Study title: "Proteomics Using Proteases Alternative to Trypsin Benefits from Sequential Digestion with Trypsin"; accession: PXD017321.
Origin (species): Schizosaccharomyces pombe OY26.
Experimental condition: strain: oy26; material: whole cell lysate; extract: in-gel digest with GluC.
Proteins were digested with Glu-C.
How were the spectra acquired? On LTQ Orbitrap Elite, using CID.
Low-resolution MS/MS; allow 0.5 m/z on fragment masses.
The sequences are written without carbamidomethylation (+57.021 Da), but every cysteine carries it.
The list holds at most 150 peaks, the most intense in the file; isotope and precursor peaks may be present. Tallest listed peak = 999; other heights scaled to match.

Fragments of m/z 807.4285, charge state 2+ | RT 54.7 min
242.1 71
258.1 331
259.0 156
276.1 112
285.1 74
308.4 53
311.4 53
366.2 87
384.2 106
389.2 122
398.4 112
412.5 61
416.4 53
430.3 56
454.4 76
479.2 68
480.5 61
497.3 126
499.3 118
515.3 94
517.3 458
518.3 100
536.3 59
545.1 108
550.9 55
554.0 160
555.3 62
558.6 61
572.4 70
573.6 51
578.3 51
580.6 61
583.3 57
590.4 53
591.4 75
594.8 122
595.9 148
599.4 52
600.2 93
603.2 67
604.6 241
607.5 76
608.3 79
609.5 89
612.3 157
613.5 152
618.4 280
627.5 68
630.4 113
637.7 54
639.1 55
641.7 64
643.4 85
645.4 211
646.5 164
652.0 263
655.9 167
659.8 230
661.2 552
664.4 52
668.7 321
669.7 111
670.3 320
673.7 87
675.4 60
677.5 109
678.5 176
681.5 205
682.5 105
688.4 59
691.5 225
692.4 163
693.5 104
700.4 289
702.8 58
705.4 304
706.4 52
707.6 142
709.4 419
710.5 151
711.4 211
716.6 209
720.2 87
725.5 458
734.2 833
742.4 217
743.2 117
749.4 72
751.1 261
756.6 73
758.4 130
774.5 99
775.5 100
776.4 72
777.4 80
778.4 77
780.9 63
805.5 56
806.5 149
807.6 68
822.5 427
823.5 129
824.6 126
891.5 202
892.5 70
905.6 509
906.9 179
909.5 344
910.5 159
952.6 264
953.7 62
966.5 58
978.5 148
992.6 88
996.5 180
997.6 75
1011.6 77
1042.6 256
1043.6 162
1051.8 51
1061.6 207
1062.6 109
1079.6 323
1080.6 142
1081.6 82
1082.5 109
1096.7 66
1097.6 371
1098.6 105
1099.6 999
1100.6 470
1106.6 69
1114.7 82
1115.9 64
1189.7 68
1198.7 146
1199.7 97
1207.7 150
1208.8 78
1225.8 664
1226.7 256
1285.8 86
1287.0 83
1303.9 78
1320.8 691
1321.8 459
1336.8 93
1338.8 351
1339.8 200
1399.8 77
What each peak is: 276.1 [y2] | 389.2 [y3] | 517.3 [y4] | 618.4 [y5] | 705.4 [y6] | 905.6 [y8] | 1042.6 [y9] | 1099.6 [y10] | 1198.7 [y11] | 1285.8 [y12] | 643.4 [y12²⁺] | 1399.8 [y13] | 700.4 [y13²⁺] | 751.1 [y14²⁺] | 416.4 [b4] | 515.3 [b5] | 572.4 [b6] | 709.4 [b7] | 822.5 [b8] | 909.5 [b9] | 996.5 [b10] | 1097.6 [b11] | 1225.8 [b12] | 1338.8 [b13] | 734.2 [b14²⁺] | 688.4 [y6-NH3] | 311.4 [b3-H2O] | 497.3 [b5-H2O] | 555.3 [b6-NH3] | 891.5 [b9-H2O] | 978.5 [b10-H2O] | 1079.6 [b11-H2O] | 1207.7 [b12-H2O] | 1320.8 [b13-H2O] | 681.5 [a7] | 518.3 [y4 iso1] | 706.4 [y6 iso1] | 710.5 [b7 iso1] | 823.5 [b8 iso1] | 910.5 [b9 iso1] | 997.6 [b10 iso1] | 1043.6 [y9 iso1] | 1098.6 [b11 iso1] | 1100.6 [y10 iso1] | 1199.7 [y11 iso1] | 1226.7 [b12 iso1] | 1321.8 [b13-H2O iso1] | 1339.8 [b13 iso1]
Proposed peptide: ITNSVGHLSSTKIQE
Estimated probability: 0.99
Lower-ranked matches: none
Mods: none | Precursor error: +0.2 ppm | Matched intensity: 50% | Protein: Ribosome-associated molecular chaperone sks2 (sks2, Q10284) | Position in protein: 506-520 | Species: Schizosaccharomyces pombe | Precursor neutral mass: 1612.842 Da | Order taken from the database: none